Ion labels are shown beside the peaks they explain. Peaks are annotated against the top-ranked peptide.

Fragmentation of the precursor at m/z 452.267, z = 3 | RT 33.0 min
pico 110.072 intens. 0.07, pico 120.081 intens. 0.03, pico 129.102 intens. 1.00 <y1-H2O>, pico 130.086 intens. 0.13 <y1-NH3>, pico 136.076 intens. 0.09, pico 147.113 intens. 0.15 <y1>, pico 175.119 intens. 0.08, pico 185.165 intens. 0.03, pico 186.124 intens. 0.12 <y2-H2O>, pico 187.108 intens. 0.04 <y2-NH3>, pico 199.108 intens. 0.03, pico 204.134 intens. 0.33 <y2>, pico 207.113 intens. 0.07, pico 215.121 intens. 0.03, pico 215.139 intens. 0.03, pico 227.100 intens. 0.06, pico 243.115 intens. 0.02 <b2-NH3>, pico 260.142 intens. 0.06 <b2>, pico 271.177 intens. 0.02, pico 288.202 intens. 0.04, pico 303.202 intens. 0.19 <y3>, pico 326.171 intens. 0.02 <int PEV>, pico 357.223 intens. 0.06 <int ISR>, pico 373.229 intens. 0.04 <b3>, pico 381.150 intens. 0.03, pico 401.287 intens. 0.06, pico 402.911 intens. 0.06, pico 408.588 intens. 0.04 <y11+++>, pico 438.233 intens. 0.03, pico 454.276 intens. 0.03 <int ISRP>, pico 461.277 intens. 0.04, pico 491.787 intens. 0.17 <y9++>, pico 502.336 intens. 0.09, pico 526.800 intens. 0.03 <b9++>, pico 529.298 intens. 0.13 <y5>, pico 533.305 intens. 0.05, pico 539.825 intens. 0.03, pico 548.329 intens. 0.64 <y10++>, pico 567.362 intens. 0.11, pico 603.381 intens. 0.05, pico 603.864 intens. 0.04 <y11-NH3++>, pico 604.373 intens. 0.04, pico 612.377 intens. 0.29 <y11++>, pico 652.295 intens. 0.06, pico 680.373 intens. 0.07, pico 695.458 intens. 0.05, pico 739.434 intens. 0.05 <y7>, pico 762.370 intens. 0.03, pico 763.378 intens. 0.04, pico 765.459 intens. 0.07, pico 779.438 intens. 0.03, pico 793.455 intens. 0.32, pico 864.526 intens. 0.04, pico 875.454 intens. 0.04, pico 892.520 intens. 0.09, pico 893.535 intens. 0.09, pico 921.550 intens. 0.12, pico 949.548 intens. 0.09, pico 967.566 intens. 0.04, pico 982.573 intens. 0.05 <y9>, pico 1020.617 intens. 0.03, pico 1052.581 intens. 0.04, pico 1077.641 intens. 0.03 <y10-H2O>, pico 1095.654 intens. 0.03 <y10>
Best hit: MKISRPLPEVGK, 99%
Modified residues: none
Matched intensity: 60%
Source protein: Beta-1,4-galactosyltransferase 4 (B4GALT4, O60513)
Residues: 272-283
Observed mass: 1353.779 Da
Stretches of unproven order: S4-R5, P6-L7, P8-E9

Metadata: Origin (species): Homo sapiens. Protease used: trypsin. Fragmentation used: HCD.